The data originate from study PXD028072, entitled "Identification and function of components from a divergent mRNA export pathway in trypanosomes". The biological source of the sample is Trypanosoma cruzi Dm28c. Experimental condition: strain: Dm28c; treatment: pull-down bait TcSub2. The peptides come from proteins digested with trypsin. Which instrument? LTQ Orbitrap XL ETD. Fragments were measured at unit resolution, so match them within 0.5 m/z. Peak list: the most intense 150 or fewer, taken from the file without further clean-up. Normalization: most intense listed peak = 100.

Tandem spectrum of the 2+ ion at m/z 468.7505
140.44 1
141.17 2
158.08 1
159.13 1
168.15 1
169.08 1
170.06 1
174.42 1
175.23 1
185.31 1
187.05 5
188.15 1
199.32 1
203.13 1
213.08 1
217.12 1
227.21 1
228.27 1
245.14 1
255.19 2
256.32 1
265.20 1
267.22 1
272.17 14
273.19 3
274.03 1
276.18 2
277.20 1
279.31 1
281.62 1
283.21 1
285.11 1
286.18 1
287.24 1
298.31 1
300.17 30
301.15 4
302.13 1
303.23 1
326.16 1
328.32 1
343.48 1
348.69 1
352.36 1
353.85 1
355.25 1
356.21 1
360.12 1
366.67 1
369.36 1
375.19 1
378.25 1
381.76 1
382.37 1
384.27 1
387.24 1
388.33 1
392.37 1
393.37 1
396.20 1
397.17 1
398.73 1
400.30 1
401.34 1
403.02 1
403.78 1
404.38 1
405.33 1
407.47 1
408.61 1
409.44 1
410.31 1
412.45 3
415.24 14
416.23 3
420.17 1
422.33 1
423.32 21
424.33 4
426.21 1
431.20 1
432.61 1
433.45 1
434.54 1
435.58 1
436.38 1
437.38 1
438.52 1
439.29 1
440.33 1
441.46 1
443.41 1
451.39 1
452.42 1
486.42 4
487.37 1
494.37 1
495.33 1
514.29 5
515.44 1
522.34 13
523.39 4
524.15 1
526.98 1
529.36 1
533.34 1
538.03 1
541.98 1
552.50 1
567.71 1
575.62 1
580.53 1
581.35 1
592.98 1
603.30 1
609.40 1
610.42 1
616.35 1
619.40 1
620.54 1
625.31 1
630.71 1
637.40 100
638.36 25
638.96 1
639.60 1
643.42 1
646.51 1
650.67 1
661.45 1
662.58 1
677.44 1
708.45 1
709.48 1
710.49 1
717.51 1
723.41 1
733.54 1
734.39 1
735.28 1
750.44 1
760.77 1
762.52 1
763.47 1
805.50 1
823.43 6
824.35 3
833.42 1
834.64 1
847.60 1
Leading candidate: LWDVFTR (confidence 0.99)
Explained intensity: 77%; Cleavages seen: 5 of 6; Organism: Trypanosoma cruzi; Order not shown by the fragments: T6-R7
Peak assignments: 637.40 y5, 300.17 b2, 638.36 y5 isotope, 423.32 y3, 272.17 a2, 415.24 b3, 522.34 y4, 823.43 y6, 514.29 b4, 424.33 y3 isotope, 523.39 y4 isotope, 416.23 b3 isotope, 824.35 y6 isotope, 412.45 y6++, 276.18 y2, 515.44 b4 isotope